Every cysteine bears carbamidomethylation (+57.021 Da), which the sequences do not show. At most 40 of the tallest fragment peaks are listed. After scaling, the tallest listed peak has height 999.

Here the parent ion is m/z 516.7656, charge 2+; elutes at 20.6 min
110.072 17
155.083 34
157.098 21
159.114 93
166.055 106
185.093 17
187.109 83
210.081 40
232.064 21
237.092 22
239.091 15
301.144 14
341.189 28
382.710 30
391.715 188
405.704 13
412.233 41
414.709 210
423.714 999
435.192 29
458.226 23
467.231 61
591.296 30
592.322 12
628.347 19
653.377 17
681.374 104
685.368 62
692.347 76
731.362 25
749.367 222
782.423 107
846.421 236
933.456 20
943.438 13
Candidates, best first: {"VSPGTRPTAM[Oxidation]": "99%"}
Formula: C42H73N13O15S | Error: +9.4 ppm | Explained intensity: 89% | Bond coverage: 8 of 9 | Residues whose order the peaks leave open: P7-T8
Marked peaks: [(155.083, "internal PG"), (157.098, "internal SP-CO"), (159.114, "a2"), (166.055, "y1"), (185.093, "internal SP"), (187.109, "b2"), (237.092, "y2"), (391.715, "y8-CH4SO²⁺"), (412.233, "internal PGTR"), (414.709, "y8-H2O²⁺"), (423.714, "y8²⁺"), (435.192, "y4"), (458.226, "y9-H2O²⁺"), (467.231, "y9²⁺"), (591.296, "y5"), (628.347, "y6-CH4SO"), (685.368, "y7-CH4SO"), (692.347, "y6"), (731.362, "y7-H2O"), (749.367, "y7"), (782.423, "y8-CH4SO"), (846.421, "y8"), (933.456, "y9")]

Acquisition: Organism of origin: Homo sapiens. Fragmentation mode: HCD.